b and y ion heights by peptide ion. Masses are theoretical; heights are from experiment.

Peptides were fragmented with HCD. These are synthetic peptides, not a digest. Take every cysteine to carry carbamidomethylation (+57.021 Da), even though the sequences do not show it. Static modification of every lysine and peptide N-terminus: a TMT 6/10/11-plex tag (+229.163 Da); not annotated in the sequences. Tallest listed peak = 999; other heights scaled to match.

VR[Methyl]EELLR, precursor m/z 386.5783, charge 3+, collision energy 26
* (175.119, 909) (y1)
* (201.147, 60) (y3 2+)
* (250.181, 380) (b2 2+)
* (288.203, 879) (y2)
* (314.703, 290) (b3 2+)
* (329.239, 999) (b1)
* (330.190, 20) (y5 2+)
* (379.224, 909) (b4 2+)
* (401.287, 999) (y3)
* (415.248, 340) (y6 2+)
* (435.766, 539) (b5 2+)
* (492.308, 809) (b6 2+)
* (530.330, 400) (y4)
* (659.372, 260) (y5)
* (870.525, 60) (b5)

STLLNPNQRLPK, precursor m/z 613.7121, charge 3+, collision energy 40
* (237.168, 70) (y2 2+)
* (317.202, 200) (b1)
* (371.760, 20) (y4 2+)
* (376.276, 270) (y1)
* (418.250, 320) (b2)
* (435.790, 30) (y5 2+)
* (473.328, 999) (y2)
* (531.334, 569) (b3)
* (541.338, 140) (y7 2+)
* (586.413, 200) (y3)
* (598.359, 80) (y8 2+)
* (627.362, 180) (b9 2+)
* (644.418, 470) (b4)
* (654.901, 70) (y9 2+)
* (683.904, 30) (b10 2+)
* (711.443, 50) (y10 2+)
* (732.430, 10) (b11 2+)
* (742.514, 10) (y4)
* (758.461, 579) (b5)
* (761.967, 70) (y11 2+)
* (855.514, 20) (b6)
* (870.572, 10) (y5)
* (969.557, 60) (b7)
* (984.615, 20) (y6)
* (1081.668, 170) (y7)
* (1097.615, 40) (b8)
* (1195.711, 110) (y8)
* (1253.716, 10) (b9)
* (1308.795, 50) (y9)
* (1366.800, 30) (b10)
* (1421.879, 10) (y10)

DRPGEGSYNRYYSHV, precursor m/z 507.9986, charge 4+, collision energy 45
* (118.086, 240) (y1)
* (251.153, 360) (b2 2+)
* (255.145, 410) (y2)
* (328.190, 70) (b4 2+)
* (342.177, 110) (y3)
* (345.197, 460) (b1)
* (392.711, 250) (b5 2+)
* (412.706, 60) (y6 2+)
* (421.222, 200) (b6 2+)
* (454.564, 999) (b10 3+)
* (464.738, 599) (b7 2+)
* (501.298, 90) (b2)
* (505.241, 60) (y4)
* (508.918, 230) (b11 3+)
* (546.270, 420) (b8 2+)
* (551.259, 20) (y8 2+)
* (563.272, 230) (b12 3+)
* (592.283, 160) (b13 3+)
* (594.775, 70) (y9 2+)
* (603.291, 659) (b9 2+)
* (623.286, 30) (y10 2+)
* (681.342, 60) (b10 2+)
* (716.318, 30) (y12 2+)
* (824.405, 60) (y6)
* (928.469, 50) (b7)
* (1091.532, 20) (b8)
* (1188.543, 30) (y9)
* (1205.575, 50) (b9)